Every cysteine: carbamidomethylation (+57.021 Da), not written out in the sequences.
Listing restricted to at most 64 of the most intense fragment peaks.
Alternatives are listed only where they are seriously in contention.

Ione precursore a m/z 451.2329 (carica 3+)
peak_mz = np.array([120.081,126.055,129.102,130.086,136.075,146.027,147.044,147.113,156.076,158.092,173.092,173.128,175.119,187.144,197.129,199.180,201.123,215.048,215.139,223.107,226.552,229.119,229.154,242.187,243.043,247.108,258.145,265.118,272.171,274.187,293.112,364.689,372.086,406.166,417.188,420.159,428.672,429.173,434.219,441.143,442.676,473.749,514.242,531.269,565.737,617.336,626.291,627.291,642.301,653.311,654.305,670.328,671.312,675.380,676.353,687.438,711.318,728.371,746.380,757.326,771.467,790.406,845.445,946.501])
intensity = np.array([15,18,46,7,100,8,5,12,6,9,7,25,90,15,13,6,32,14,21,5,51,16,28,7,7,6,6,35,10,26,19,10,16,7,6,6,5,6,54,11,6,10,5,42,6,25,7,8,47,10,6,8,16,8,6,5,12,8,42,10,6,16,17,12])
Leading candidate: YEITVEGGEAKR
Confidence: 99%
Other candidates: none
PTMs: none
Mass error: -0.8 ppm
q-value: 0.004
From protein: S9 family peptidase (CBS1_05300, A0ABX5QRZ7)
Cleavage: one end was not made by the enzyme
Order not fixed by the main ion series: Y1-E2, G7-K11
Peak labels:
y_1	175.119
y_6	617.336
y_7	746.380
y_8	845.445
y_9	946.501
y_9^2	473.749
b_2	293.112
y_1-NH3	158.092
y_7-H2O	728.371
y_7-H2O^2	364.689
a_2	265.118
Imm-Y	136.075

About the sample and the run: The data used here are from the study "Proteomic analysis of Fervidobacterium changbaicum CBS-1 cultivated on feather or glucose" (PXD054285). The origin of the sample is Fervidobacterium changbaicum. Sample conditions: strain: CBS-1; genome: CP026721. Protease: trypsin. Run on Orbitrap Exploris 480.